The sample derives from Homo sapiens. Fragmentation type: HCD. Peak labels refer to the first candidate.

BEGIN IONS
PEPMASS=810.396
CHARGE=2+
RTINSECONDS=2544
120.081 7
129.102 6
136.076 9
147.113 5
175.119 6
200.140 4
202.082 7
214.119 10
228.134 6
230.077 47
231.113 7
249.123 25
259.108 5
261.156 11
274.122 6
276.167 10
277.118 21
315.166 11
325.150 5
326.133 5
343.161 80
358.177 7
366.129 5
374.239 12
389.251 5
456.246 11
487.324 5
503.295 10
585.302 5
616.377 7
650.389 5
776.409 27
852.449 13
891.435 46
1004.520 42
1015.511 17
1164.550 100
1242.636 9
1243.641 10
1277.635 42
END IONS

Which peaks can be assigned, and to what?
175.119	y1 +R
276.167	y2 +T
389.251	y3 +I
503.295	y4 +N
616.377	y5 +L
776.409	y6 +C(+57.02)
891.435	y7 +D
1004.520	y8 +L
1164.550	y9 +C(+57.02)
1277.635	y10 +L
230.077	b2 +ND
343.161	b3 +L
456.246	b4 +L
325.150	b3-H2O
326.133	b3-NH3
202.082	a2
315.166	a3
200.140	int LN-CO
228.134	int LN
274.122	int LC(+57.02)

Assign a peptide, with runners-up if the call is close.
NDLLC(+57.02)LDC(+57.02)LNITR
Assignment confidence: high, 99%
Further peaks fit a co-eluting peptide: EFVNLYSDYILNK, charge 2, m/z 809.41; its peaks: y1 147.113, y2 261.156, b2 277.118, y3 374.239, y4 487.324, y5 650.389, y7 852.449, y8 1015.511, y10 1242.636